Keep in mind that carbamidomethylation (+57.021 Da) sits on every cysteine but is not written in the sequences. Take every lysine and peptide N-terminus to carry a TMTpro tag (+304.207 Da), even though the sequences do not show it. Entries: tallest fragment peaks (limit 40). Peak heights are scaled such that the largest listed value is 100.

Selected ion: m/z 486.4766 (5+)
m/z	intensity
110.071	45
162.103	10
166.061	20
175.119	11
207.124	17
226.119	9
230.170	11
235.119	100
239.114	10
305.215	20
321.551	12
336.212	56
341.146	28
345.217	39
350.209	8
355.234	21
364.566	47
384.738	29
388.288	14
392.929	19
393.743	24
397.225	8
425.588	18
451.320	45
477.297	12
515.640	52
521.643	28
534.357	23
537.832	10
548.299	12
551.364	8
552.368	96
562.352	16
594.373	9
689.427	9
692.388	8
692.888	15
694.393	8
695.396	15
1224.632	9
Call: RKS[Phospho]ELPQDPHTK (prob. 90%)
Molecular formula: C85[13C]21H178N23[15N]6O32P; Calculated monoisotopic mass: 2427.3457 Da; Mass error: +0.4 ppm; Share of listed intensity explained: 60%; Taxon: Homo sapiens
Fragment annotation: 235.119 [PH internal], 552.368 [y2], 336.212 [y3-H2O^2+], 110.071 [Imm-H], 451.320 [y1], 345.217 [y3^2+], 384.738 [y4-H2O^2+], 341.146 [PQD internal], 393.743 [y4^2+], 534.357 [y2-H2O], 305.215 [tag ion], 207.124 [PH-CO internal], 548.299 [b8^3+], 239.114 [HT internal], 689.427 [y3], 226.119 [PQ internal], 397.225 [b4^3+]

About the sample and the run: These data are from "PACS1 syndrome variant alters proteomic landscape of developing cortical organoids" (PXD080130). The sample derives from Homo sapiens. The digesting enzyme was trypsin. Acquired on Orbitrap Fusion Lumos with HCD.